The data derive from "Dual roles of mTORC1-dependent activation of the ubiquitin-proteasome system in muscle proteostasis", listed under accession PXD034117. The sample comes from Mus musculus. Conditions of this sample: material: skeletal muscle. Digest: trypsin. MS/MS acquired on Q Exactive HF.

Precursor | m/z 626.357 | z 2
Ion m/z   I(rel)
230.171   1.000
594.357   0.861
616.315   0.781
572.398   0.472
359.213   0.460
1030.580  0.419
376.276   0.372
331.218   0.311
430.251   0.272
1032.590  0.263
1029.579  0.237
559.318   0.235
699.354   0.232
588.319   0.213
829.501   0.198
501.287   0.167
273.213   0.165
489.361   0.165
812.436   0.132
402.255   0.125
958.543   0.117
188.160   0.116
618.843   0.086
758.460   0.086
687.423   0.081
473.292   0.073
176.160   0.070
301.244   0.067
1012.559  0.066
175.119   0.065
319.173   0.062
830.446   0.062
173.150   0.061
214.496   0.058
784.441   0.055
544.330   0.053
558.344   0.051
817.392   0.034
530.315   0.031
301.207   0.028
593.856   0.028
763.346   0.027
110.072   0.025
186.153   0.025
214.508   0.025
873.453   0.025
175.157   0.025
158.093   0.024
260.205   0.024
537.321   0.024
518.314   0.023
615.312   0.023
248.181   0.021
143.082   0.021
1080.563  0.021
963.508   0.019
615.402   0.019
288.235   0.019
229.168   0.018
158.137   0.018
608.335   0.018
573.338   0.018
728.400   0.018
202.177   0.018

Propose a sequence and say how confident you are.
[TMT6plex]-EAADM[Oxidation]LK[TMT6plex] (prob. 99%)

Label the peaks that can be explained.
cleaved tag at 230.17, a1 at 331.22, b1 at 359.21, y1 at 376.28, a2 at 402.26, b2 at 430.25, a3 at 473.29, y2 at 489.36, b3 at 501.29, y3-CH4SO at 572.40, a4 at 588.32, precursor-CH4SO++ at 594.36, b4 at 616.32, y4-CH4SO at 687.42, b5-CH4SO at 699.35, y5-CH4SO at 758.46, b5 at 763.35, b6-CH4SO at 812.44, y6-CH4SO at 829.50

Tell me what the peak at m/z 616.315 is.
The peak at m/z 616.315 is assigned to b4, which represents the first 4 residues (EAAD), charge 1+.

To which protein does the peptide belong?
Dynamin-1-like protein (Dnm1l, Q8K1M6), residues 712 to 718.

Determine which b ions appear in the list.
b1, b2, b3, b4 and b5.

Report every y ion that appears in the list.
y1 and y2.